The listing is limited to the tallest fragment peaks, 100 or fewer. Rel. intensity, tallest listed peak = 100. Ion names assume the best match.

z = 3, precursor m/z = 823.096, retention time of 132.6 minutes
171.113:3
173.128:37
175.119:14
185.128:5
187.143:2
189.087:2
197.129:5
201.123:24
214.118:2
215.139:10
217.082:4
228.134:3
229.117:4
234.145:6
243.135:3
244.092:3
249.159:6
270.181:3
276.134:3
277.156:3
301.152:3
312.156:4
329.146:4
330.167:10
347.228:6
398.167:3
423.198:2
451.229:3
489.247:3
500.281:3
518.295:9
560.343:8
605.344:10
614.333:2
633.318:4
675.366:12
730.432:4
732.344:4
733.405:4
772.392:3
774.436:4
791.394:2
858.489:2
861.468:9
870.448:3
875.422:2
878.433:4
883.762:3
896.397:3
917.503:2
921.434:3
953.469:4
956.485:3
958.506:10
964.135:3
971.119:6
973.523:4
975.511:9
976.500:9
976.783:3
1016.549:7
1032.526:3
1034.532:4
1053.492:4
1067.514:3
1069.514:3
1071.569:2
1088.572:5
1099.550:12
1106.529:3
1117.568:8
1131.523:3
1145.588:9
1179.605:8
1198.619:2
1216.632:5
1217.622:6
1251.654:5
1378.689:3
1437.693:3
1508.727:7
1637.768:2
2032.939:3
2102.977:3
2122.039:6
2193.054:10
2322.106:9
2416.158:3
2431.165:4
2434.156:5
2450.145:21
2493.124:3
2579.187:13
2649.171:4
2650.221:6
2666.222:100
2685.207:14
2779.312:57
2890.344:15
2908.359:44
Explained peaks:
- 215.14: y4-NH3++
- 234.15: y2
- 347.23: y3
- 500.28: b4-NH3
- 560.34: y6
- 614.33: b5-NH3
- 675.37: y7
- 730.43: b6
- 774.44: y8
- 858.49: b7
- 861.47: y9
- 956.49: b8-NH3
- 973.52: b8
- 975.51: y10
- 1071.57: y11-NH3
- 1099.55: b10-H2O
- 1117.57: b10
- 1198.62: b11-H2O
- 1216.63: b11
- 1251.65: y12
Leading candidate: KIFQNVQDGSVYLNSVDGGVLSK
Probability: 0.99
Modified residues: none
Calculated monoisotopic mass: 2466.2755 Da
Explained intensity: 15%
Bond coverage: 12 of 22
Taxon: Schistosoma mansoni
Stretches of unproven order: K1-V6, G9-S10, Y12-L13, G18-V20, S22-K23

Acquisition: In terms of species, the sample is from Schistosoma mansoni. Adult worms perfused from mice at 45 days, fixed in RNAlater, microdissected; sonicated, RapiGest denaturation, reduction/alkylation, trypsin digestion; nano-LC-MS/MS DDA on Q Exactive HF, Orbitrap Fusion (CID/HCD) or Q Exactive (geLC). Conditions of this sample: material: male posterior third (back end); time: adult, 45 days after mouse infection; sex: male. Protease: trypsin.